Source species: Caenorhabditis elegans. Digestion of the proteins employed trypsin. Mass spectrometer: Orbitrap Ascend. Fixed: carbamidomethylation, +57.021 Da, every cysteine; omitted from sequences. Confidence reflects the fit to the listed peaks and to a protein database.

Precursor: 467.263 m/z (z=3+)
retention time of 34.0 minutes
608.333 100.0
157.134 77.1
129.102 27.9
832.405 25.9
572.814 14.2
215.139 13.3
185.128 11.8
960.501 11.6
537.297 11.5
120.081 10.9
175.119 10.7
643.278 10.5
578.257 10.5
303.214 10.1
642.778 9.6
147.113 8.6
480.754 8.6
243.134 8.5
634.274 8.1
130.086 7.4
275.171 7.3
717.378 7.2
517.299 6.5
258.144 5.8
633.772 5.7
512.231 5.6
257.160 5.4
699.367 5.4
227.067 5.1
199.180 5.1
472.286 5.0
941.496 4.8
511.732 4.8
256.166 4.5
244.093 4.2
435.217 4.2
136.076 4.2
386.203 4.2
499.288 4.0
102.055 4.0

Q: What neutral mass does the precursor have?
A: By the relation M = (m/z − 1.00728) × 3, M is 1398.767 Da.

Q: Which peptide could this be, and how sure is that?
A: {"AIAALKDAELEQK": "99%"}

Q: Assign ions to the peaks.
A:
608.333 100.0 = y11(2+)
157.134 77.1 = a2
129.102 27.9 = y1-18
832.405 25.9 = y7
572.814 14.2 = y10(2+)
215.139 13.3 = internal EL-28
185.128 11.8 = b2
960.501 11.6 = y8
537.297 11.5 = y9(2+)
120.081 10.9 = unassigned
175.119 10.7 = unassigned
643.278 10.5 = unassigned
578.257 10.5 = unassigned
303.214 10.1 = unassigned
642.778 9.6 = unassigned
147.113 8.6 = y1
480.754 8.6 = y8(2+)
243.134 8.5 = internal EL
634.274 8.1 = unassigned
130.086 7.4 = y1-17
275.171 7.3 = y2
717.378 7.2 = y6
517.299 6.5 = y4
258.144 5.8 = y2-17
633.772 5.7 = unassigned
512.231 5.6 = unassigned
257.160 5.4 = y2-18
699.367 5.4 = y6-18
227.067 5.1 = unassigned
199.180 5.1 = unassigned
472.286 5.0 = unassigned
941.496 4.8 = unassigned
511.732 4.8 = unassigned
256.166 4.5 = b3
244.093 4.2 = unassigned
435.217 4.2 = unassigned
136.076 4.2 = unassigned
386.203 4.2 = y3-18
499.288 4.0 = y4-18
102.055 4.0 = imm E

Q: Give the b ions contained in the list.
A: b2 and b3.

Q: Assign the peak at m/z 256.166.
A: You are looking at b3 at m/z 256.166, which corresponds to the first 3 residues (AIA), charge 1+.